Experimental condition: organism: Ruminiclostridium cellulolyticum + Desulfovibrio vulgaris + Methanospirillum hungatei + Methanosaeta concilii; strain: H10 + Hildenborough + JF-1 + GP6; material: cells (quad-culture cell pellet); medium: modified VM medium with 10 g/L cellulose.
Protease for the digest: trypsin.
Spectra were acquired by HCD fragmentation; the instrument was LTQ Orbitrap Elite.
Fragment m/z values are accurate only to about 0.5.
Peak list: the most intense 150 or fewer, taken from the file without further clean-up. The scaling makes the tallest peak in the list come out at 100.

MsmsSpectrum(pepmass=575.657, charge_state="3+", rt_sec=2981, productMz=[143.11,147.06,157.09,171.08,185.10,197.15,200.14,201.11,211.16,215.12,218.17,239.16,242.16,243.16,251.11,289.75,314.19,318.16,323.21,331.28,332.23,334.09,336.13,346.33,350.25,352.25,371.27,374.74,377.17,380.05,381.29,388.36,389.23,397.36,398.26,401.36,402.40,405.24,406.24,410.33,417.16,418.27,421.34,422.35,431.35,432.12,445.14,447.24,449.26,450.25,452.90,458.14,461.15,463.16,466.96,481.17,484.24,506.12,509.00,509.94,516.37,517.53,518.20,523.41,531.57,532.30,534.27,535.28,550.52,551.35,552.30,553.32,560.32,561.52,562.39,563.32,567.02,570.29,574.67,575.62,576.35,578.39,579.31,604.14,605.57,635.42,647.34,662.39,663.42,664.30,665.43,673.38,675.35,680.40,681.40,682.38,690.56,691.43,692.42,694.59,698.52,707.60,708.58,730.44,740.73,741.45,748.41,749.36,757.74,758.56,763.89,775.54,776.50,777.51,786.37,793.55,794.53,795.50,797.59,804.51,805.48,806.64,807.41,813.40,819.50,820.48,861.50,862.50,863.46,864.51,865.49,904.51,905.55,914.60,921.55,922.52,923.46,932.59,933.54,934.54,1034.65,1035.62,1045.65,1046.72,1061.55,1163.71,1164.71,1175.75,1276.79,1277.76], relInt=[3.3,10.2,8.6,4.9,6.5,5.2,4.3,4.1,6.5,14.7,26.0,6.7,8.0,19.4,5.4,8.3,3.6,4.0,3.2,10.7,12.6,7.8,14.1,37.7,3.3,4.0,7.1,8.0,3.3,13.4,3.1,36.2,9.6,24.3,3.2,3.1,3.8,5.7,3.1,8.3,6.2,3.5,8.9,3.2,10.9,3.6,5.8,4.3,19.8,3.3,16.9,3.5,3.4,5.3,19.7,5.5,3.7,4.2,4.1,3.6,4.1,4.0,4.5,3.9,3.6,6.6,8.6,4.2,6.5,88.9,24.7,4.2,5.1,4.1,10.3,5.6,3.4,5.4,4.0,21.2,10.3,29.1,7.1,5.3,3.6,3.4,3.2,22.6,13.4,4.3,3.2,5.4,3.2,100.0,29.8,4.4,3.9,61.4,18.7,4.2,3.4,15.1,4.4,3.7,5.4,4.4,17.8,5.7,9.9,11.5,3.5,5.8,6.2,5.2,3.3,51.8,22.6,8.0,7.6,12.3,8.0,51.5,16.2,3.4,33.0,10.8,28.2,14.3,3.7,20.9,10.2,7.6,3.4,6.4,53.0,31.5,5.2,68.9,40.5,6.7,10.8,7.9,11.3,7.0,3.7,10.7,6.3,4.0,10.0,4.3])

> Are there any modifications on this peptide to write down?
No, none.

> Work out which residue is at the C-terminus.
Lysine (K)

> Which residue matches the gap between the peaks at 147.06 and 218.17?
The gap equals 71.11 and corresponds to alanine (A), which has a residue mass of 71.04.

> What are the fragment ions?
{"147.06": "y1 +K", "218.17": "y2 +A", "331.28": "y3 +L", "388.36": "y4 +G", "551.35": "y5 +Y", "680.40": "y6 +E", "793.55": "y7 +L", "397.36": "y7(2+)", "864.51": "y8 +A", "921.55": "y9 +G", "1034.65": "y10 +I", "1163.71": "y11 +E", "1276.79": "y12 +I", "707.60": "y13(2+) +H", "806.64": "y15(2+) +PT", "211.16": "b2 +LP", "449.26": "b4 +TH", "562.39": "b5 +I", "691.43": "b6 +E", "346.33": "b6(2+)", "804.51": "b7 +I", "861.50": "b8 +G", "932.59": "b9 +A", "466.96": "b9(2+)", "1045.65": "b10 +L", "200.14": "y2-18", "371.27": "y4-17", "662.39": "y6-18", "673.38": "b6-18", "431.35": "b8(2+) or b4-18", "389.23": "y4 isotope", "450.25": "b4 isotope", "552.30": "y5 isotope", "681.40": "y6 isotope", "692.42": "b6 isotope", "794.53": "y7 isotope", "805.48": "b7 isotope", "862.50": "b8 isotope", "865.49": "y8 isotope", "922.52": "y9 isotope", "933.54": "b9 isotope", "1035.62": "y10 isotope", "1046.72": "b10 isotope", "1164.71": "y11 isotope", "1277.76": "y12 isotope"}

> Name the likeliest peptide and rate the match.
#1 LPTHIEIGALEYGLAK (0.99)

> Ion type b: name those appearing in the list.
b2, b4, b5, b6, b7, b8, b9 and b10.

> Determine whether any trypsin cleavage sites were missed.
Missed cleavages: none.

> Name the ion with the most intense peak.
m/z 680.40 is y6: the last 6 residues (EYGLAK), charge 1+.